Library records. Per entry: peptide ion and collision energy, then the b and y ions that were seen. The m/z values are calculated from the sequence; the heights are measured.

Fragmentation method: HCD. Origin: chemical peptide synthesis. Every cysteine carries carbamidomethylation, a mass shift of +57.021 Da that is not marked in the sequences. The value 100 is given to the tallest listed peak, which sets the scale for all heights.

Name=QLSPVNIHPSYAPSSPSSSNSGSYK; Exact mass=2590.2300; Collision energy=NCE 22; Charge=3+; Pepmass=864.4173
No.,Mass,intensity %,Annotation
1,147.113,3,y1+
2,242.150,61,b2+
3,329.182,28,b3+
4,507.230,41,y10++
5,550.746,19,y11++
6,642.789,92,y13++
7,654.341,8,b12++
8,678.307,9,y14++
9,742.337,5,y7+
10,746.383,5,b14++
11,789.899,5,b15++
12,829.369,10,y8+
13,851.881,27,y17++
14,889.489,4,b8+
15,916.401,8,y9+
16,920.411,8,y18++
17,1013.453,60,y10+
18,1033.974,11,y20++
19,1100.485,9,y11+
20,1132.035,59,y22++
21,1175.551,100,y23++
22,1187.517,9,y12+
23,1232.093,7,y24++
24,1284.570,35,y13+
25,1307.674,6,b12+
26,1702.755,4,y17+

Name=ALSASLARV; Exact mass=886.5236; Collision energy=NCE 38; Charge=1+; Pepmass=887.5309
No.,Mass,intensity %,Annotation
1,185.128,81,b2+
2,272.160,100,b3+
3,274.187,22,y2+
4,343.198,33,b4+
5,345.224,16,y3+
6,430.230,73,b5+
7,458.309,13,y4+
8,543.314,19,b6+
9,545.341,15,y5+
10,616.378,12,y6+
11,770.452,65,b8+

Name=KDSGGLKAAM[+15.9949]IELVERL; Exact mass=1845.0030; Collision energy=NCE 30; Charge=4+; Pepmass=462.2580
No.,Mass,intensity %,Annotation
1,132.102,25,y1+
2,209.126,2,y3++
3,244.129,6,b2+
4,258.661,3,y4++
5,288.203,7,y2+
6,315.203,4,y5++
7,325.836,14,b10+++
8,379.214,4,b8++
9,406.545,3,b12+++
10,414.732,50,b9++
11,417.246,37,y3+
12,430.248,7,y11+++
13,488.250,58,b10++
14,509.784,3,y8++
15,516.314,73,y4+
16,544.792,45,b11++
17,545.302,23,y9++
18,558.288,12,b6+
19,609.313,24,b12++
20,629.398,100,y5+
21,665.855,5,b13++
22,758.432,13,y14++
23,758.441,13,y6+

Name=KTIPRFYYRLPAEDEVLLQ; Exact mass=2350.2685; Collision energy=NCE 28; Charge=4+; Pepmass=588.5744
No.,Mass,intensity %,Annotation
1,147.076,100,y1+
2,260.160,29,y2+
3,373.245,1,y3+
4,584.314,3,b14+++
5,627.328,12,b15+++
6,660.351,3,b16+++
7,753.933,2,b12++
8,818.454,2,b13++
9,875.967,8,b14++
10,940.489,30,b15++
11,990.023,30,b16++
12,1046.565,12,b17++

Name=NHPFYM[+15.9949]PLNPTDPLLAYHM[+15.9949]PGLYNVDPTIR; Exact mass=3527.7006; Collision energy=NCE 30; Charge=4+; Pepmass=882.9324
No.,Mass,intensity %,Annotation
1,175.119,11,y1+
2,252.109,25,b2+
3,330.150,3,b5++
4,349.162,3,b3+
5,403.668,50,b6++
6,452.195,10,b7++
7,486.303,99,y4+
8,496.230,7,b4+
9,508.737,4,b8++
10,565.758,6,b9++
11,601.330,11,y5+
12,622.835,6,y11++
13,659.294,41,b5+
14,700.399,6,y6+
15,734.373,3,y19+++
16,800.407,3,y21+++
17,806.329,100,b6+
18,814.442,14,y7+
19,827.390,4,b14++
20,846.414,5,y14++
21,881.933,6,y15++
22,919.451,3,b16++
23,938.475,5,y16++
24,977.505,10,y8+
25,1016.466,9,b8+
26,1043.543,29,y18++
27,1101.057,6,y19++
28,1130.509,19,b9+
29,1147.611,3,y10+
30,1200.107,22,y21++
31,1244.663,30,y11+
32,1257.128,7,y22++
33,1391.699,7,y12+
34,1528.758,4,y13+

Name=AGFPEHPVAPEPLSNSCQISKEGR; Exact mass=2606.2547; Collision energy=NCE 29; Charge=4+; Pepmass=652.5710
No.,Mass,intensity %,Annotation
1,129.066,4,b2+
2,175.119,7,y1+
3,232.140,10,y2+
4,276.134,9,b3+
5,361.183,5,y3+
6,453.727,6,b9++
7,492.581,21,y13+++
8,502.253,4,b10++
9,532.761,9,y9++
10,566.775,3,b11++
11,567.946,8,y15+++
12,576.310,16,y5+
13,589.783,5,y10++
14,615.301,5,b12++
15,633.299,32,y11++
16,639.289,10,b6+
17,689.394,6,y6+
18,689.841,12,y12++
19,702.685,10,y19+++
20,715.359,4,b14++
21,738.367,100,y13++
22,772.381,10,b15++
23,778.050,24,y21+++
24,827.073,5,y22+++
25,835.410,10,b8+
26,846.080,5,y23+++
27,851.415,17,y15++
28,886.933,8,y16++
29,906.447,30,b9+
30,977.483,9,y8+
31,984.994,19,y18++
32,1132.542,11,b11+
33,1178.558,4,y10+
34,1265.590,6,y11+

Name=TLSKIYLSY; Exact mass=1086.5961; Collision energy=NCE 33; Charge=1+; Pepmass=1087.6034
No.,Mass,intensity %,Annotation
1,215.139,24,b2+
2,269.113,5,y2+
3,302.171,17,b3+
4,382.197,1,y3+
5,430.266,39,b4+
6,543.350,100,b5+
7,545.261,2,y4+
8,706.413,62,b6+
9,786.440,6,y6+
10,819.497,32,b7+
11,873.472,6,y7+
12,906.529,9,b8+

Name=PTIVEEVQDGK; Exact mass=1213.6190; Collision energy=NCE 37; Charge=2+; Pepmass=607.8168
No.,Mass,intensity %,Annotation
1,147.113,29,y1+
2,199.108,100,b2+
3,204.134,55,y2+
4,312.192,26,b3+
5,319.161,44,y3+
6,411.260,8,b4+
7,447.220,42,y4+
8,540.303,6,b5+
9,546.288,28,y5+
10,669.345,7,b6+
11,675.331,29,y6+
12,804.373,49,y7+
13,903.442,60,y8+
14,1016.526,26,y9+
15,1117.573,23,y10+

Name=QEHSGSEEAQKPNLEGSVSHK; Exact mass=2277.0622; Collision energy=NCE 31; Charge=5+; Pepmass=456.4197
No.,Mass,intensity %,Annotation
1,147.113,31,y1+
2,279.156,11,y5++
3,284.172,20,y2+
4,307.666,18,y6++
5,371.204,63,y3+
6,378.151,16,b7++
7,442.673,8,b8++
8,470.272,22,y4+
9,534.278,21,y10++
10,557.304,14,y5+
11,598.325,17,y11++
12,614.326,100,y6+
13,626.253,10,b6+
14,697.873,8,y13++
15,711.816,17,b13++
16,743.368,25,y7+
17,955.375,7,b9+
18,1067.548,11,y10+
19,1083.434,8,b10+

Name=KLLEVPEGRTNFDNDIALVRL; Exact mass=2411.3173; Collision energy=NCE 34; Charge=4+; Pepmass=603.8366
No.,Mass,intensity %,Annotation
1,132.102,5,y1+
2,242.186,4,b2+
3,250.681,2,y4++
4,286.200,1,y5++
5,288.203,3,y2+
6,340.721,1,b6++
7,342.742,1,y6++
8,355.270,4,b3+
9,387.271,25,y3+
10,484.313,8,b4+
11,500.355,31,y4+
12,511.803,1,b9++
13,562.327,1,b10++
14,571.393,100,y5+
15,576.957,3,b15+++
16,583.381,24,b5+
17,619.349,6,b11++
18,684.477,8,y6+
19,692.883,6,b12++
20,750.396,11,b13++
21,799.504,2,y7+
22,807.418,6,b14++
23,809.477,1,b7+
24,864.931,39,b15++
25,866.952,1,y15++
26,913.547,1,y8+
27,915.479,1,y16++
28,956.992,1,b17++

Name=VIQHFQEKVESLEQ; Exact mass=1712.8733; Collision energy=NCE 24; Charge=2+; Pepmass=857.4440
No.,Mass,intensity %,Annotation
1,147.076,21,y1+
2,213.160,7,b2+
3,276.119,24,y2+
4,341.218,12,b3+
5,389.203,8,y3+
6,476.235,14,y4+
7,478.277,15,b4+
8,505.775,1,b8++
9,555.309,2,b9++
10,605.278,12,y5+
11,619.830,10,b10++
12,625.346,18,b5+
13,663.346,12,b11++
14,687.338,26,y11++
15,704.346,5,y6+
16,719.888,29,b12++
17,751.368,25,y12++
18,753.404,15,b6+
19,784.409,100,b13++
20,807.910,6,y13++
21,832.441,9,y7+
22,882.447,20,b7+
23,961.484,8,y8+
24,1010.542,9,b8+
25,1089.542,10,y9+
26,1109.610,14,b9+
27,1236.611,15,y10+
28,1238.653,20,b10+
29,1325.685,7,b11+
30,1373.670,14,y11+
31,1438.769,18,b12+
32,1501.728,2,y12+
33,1567.812,9,b13+

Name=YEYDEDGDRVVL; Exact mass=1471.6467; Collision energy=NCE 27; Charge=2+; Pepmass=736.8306
No.,Mass,intensity %,Annotation
1,132.102,5,y1+
2,231.170,13,y2+
3,293.113,100,b2+
4,330.239,1,y3+
5,451.733,1,y8++
6,456.177,8,b3+
7,486.340,6,y4+
8,571.203,8,b4+
9,572.215,16,b9++
10,590.778,7,y10++
11,601.367,3,y5+
12,621.749,21,b10++
13,655.299,1,y11++
14,658.388,24,y6+
15,671.283,7,b11++
16,700.246,3,b5+
17,773.415,26,y7+
18,815.273,2,b6+
19,902.458,24,y8+
20,987.321,1,b8+
21,1017.485,39,y9+
22,1143.422,7,b9+
23,1180.548,74,y10+
24,1242.491,14,b10+
25,1309.591,8,y11+
26,1341.559,3,b11+

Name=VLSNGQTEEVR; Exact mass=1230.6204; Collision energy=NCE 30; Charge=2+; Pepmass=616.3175
No.,Mass,intensity %,Annotation
1,175.119,6,y1+
2,213.160,32,b2+
3,274.187,9,y2+
4,300.192,4,b3+
5,403.230,5,y3+
6,409.704,1,y7++
7,466.725,2,y8++
8,471.256,1,b5+
9,510.241,4,y9++
10,532.273,7,y4+
11,566.783,6,y10++
12,633.320,24,y5+
13,761.379,9,y6+
14,818.400,29,y7+
15,932.443,23,y8+
16,1019.475,100,y9+
17,1132.559,6,y10+

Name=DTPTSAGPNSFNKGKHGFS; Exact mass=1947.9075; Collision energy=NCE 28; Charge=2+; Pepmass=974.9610
No.,Mass,intensity %,Annotation
1,217.082,2,b2+
2,415.182,3,b4+
3,447.199,30,y4+
4,502.214,2,b5+
5,573.251,4,b6+
6,575.294,2,y5+
7,630.273,4,b7+
8,632.315,10,y6+
9,660.328,6,y12++
10,688.839,16,y13++
11,724.357,9,y14++
12,751.865,1,b15++
13,760.410,5,y7+
14,767.873,14,y15++
15,818.397,3,y16++
16,820.395,8,b16++
17,841.369,1,b9+
18,848.906,11,b17++
19,866.924,100,y17++
20,874.453,5,y8+
21,917.448,40,y18++
22,922.440,23,b18++
23,928.401,2,b10+
24,1021.521,3,y9+
25,1108.553,4,y10+
26,1189.512,1,b12+
27,1319.649,8,y12+
28,1376.671,11,y13+
29,1447.708,2,y14+
30,1502.723,2,b15+